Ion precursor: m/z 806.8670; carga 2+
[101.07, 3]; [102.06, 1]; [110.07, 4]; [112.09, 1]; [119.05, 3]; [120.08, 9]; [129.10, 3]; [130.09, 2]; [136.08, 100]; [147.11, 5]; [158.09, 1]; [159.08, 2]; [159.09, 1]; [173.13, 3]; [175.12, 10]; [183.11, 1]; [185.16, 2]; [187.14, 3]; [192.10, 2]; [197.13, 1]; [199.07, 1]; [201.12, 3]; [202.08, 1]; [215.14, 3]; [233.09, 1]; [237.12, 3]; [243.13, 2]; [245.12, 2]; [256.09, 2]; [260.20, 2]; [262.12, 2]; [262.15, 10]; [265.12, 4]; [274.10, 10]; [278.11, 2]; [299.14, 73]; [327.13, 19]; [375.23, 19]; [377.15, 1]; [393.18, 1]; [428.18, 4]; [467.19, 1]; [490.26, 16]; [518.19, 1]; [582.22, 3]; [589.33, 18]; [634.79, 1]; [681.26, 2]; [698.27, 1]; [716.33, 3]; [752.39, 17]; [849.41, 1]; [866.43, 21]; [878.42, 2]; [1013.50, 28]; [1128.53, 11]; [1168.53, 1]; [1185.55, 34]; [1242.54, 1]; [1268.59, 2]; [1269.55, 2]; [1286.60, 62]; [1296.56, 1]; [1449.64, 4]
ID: YYTGDFNYVDISR
ID confidence: 0.99
Close rivals: nothing close
Modified residues: none | Formula: C74H101N17O24 | Taxon: Danio rerio | Precursor neutral mass: 1611.719 Da | Order taken from the database: none
Ions assigned:
[101.07, 3] = unassigned; [102.06, 1] = unassigned; [110.07, 4] = unassigned; [112.09, 1] = imm. R-NH3; [119.05, 3] = unassigned; [120.08, 9] = imm. F; [129.10, 3] = unassigned; [130.09, 2] = unassigned; [136.08, 100] = imm. Y; [147.11, 5] = unassigned; [158.09, 1] = y1-NH3; [159.08, 2] = TG internal; [159.09, 1] = unassigned; [173.13, 3] = IS-CO internal; [175.12, 10] = y1; [183.11, 1] = IS-H2O internal; [185.16, 2] = unassigned; [187.14, 3] = unassigned; [192.10, 2] = unassigned; [197.13, 1] = unassigned; [199.07, 1] = unassigned; [201.12, 3] = IS internal; [202.08, 1] = unassigned; [215.14, 3] = unassigned; [233.09, 1] = unassigned; [237.12, 3] = YT-CO internal; [243.13, 2] = unassigned; [245.12, 2] = y2-NH3; [256.09, 2] = TGD-H2O internal; [260.20, 2] = unassigned; [262.12, 2] = FN internal; [262.15, 10] = y2; [265.12, 4] = YT internal; [274.10, 10] = TGD internal; [278.11, 2] = NY internal; [299.14, 73] = a2; [327.13, 19] = b2; [375.23, 19] = y3; [377.15, 1] = DFN internal; [393.18, 1] = unassigned; [428.18, 4] = b3; [467.19, 1] = b4-H2O; [490.26, 16] = y4; [518.19, 1] = unassigned; [582.22, 3] = b5-H2O; [589.33, 18] = y5; [634.79, 1] = y11-H2O^2; [681.26, 2] = unassigned; [698.27, 1] = unassigned; [716.33, 3] = y12-H2O^2; [752.39, 17] = y6; [849.41, 1] = y7-NH3; [866.43, 21] = y7; [878.42, 2] = unassigned; [1013.50, 28] = y8; [1128.53, 11] = y9; [1168.53, 1] = y10-NH3; [1185.55, 34] = y10; [1242.54, 1] = unassigned; [1268.59, 2] = y11-H2O; [1269.55, 2] = unassigned; [1286.60, 62] = y11; [1296.56, 1] = unassigned; [1449.64, 4] = unassigned

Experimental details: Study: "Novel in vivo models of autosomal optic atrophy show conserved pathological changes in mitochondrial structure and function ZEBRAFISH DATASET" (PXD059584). Sample origin: Danio rerio. Proteins were cut into peptides with trypsin. The experiment used Q Exactive as its mass spectrometer. Peaks come from MaxQuant's processed lists, in which most multiply charged fragments are given as 1+.